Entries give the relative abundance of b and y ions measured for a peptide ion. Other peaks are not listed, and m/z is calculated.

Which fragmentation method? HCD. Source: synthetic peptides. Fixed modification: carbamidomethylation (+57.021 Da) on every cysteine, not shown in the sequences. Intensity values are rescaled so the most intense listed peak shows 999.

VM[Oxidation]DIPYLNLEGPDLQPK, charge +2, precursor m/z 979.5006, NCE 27
```
    (244.166) 190 = y2
    (247.111) 320 = b2
    (362.138) 999 = b3
    (372.224) 30 = y3
    (475.222) 509 = b4
    (485.308) 60 = y4
    (572.275) 20 = b5
    (697.388) 50 = y6
    (735.338) 40 = b6
    (742.393) 160 = y13²⁺
    (754.409) 210 = y7
    (798.935) 20 = y14²⁺
    (848.422) 40 = b7
    (883.452) 90 = y8
    (962.465) 20 = b8
    (996.536) 60 = y9
    (1075.549) 20 = b9
    (1110.579) 130 = y10
    (1204.592) 10 = b10
    (1223.663) 80 = y11
    (1386.726) 30 = y12
    (1483.779) 749 = y13
    (1711.890) 30 = y15
```

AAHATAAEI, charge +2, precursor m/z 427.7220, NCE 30
```
    (132.102) 999 = y1
    (143.081) 20 = b2
    (261.145) 40 = y2
    (262.135) 50 = b6²⁺
    (280.140) 260 = b3
    (297.653) 30 = b7²⁺
    (351.178) 280 = b4
    (362.175) 20 = b8²⁺
    (452.225) 320 = b5
    (523.262) 589 = b6
    (594.299) 849 = b7
    (723.342) 609 = b8
```

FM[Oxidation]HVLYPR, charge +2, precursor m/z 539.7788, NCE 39
```
    (175.119) 160 = y1
    (272.172) 260 = y2
    (295.111) 50 = b2
    (392.727) 360 = y6²⁺
    (432.170) 130 = b3
    (435.235) 260 = y3
    (466.245) 40 = y7²⁺
    (548.319) 999 = y4
    (644.323) 10 = b5
    (647.388) 839 = y5
    (784.446) 599 = y6
```

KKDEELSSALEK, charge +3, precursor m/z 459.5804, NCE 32
```
    (129.102) 190 = b2²⁺
    (147.113) 170 = y1
    (257.197) 40 = b2
    (274.158) 30 = y5²⁺
    (276.155) 280 = y2
    (315.658) 40 = b5²⁺
    (317.674) 40 = y6²⁺
    (372.200) 60 = b6²⁺
    (389.239) 250 = y3
    (415.716) 30 = b7²⁺
    (460.277) 300 = y4
    (501.267) 50 = b4
    (547.309) 519 = y5
    (615.814) 20 = b11²⁺
    (624.820) 20 = y11²⁺
    (630.309) 300 = b5
    (634.341) 999 = y6
    (743.393) 70 = b6
    (747.425) 120 = y7
    (830.425) 20 = b7
    (988.495) 30 = b9
```

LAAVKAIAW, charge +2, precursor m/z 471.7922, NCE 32
```
    (185.128) 909 = b2
    (205.097) 709 = y1
    (256.166) 400 = b3
    (276.134) 360 = y2
    (355.234) 120 = b4
    (389.218) 20 = y3
    (460.255) 30 = y4
    (483.329) 579 = b5
    (554.366) 999 = b6
    (588.350) 320 = y5
    (667.450) 160 = b7
    (687.419) 140 = y6
    (738.487) 130 = b8
    (758.456) 420 = y7
    (829.493) 230 = y8
```

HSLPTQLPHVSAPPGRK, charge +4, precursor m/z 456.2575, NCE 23
```
    (218.121) 20 = b4²⁺
    (225.098) 130 = b2
    (229.148) 20 = y4²⁺
    (268.645) 30 = b5²⁺
    (277.674) 470 = y5²⁺
    (332.674) 60 = b6²⁺
    (338.182) 200 = b3
    (349.202) 250 = y10³⁺
    (360.235) 110 = y3
    (386.896) 30 = y11³⁺
    (389.216) 40 = b7²⁺
    (406.243) 30 = y8²⁺
    (455.914) 110 = b13³⁺
    (457.288) 999 = y4
    (474.772) 160 = y9²⁺
    (495.616) 260 = y14³⁺
    (506.272) 70 = b9²⁺
    (523.299) 939 = y10²⁺
    (533.311) 110 = y15³⁺
    (536.283) 70 = b5
    (554.341) 190 = y5
    (555.806) 70 = b10²⁺
    (579.841) 230 = y11²⁺
    (599.322) 160 = b11²⁺
    (625.378) 20 = y6
    (634.841) 919 = b12²⁺
    (643.870) 150 = y12²⁺
    (664.341) 300 = b6
    (694.394) 60 = y13²⁺
    (712.410) 100 = y7
    (742.920) 100 = y14²⁺
    (777.425) 90 = b7
    (811.478) 60 = y8
```

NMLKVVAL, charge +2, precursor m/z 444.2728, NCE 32
```
    (132.102) 999 = y1
    (203.139) 529 = y2
    (246.091) 390 = b2
    (302.207) 40 = y3
    (359.175) 350 = b3
    (401.276) 30 = y4
    (487.270) 80 = b4
    (529.371) 240 = y5
    (586.338) 330 = b5
    (642.455) 260 = y6
    (685.407) 160 = b6
    (756.444) 60 = b7
```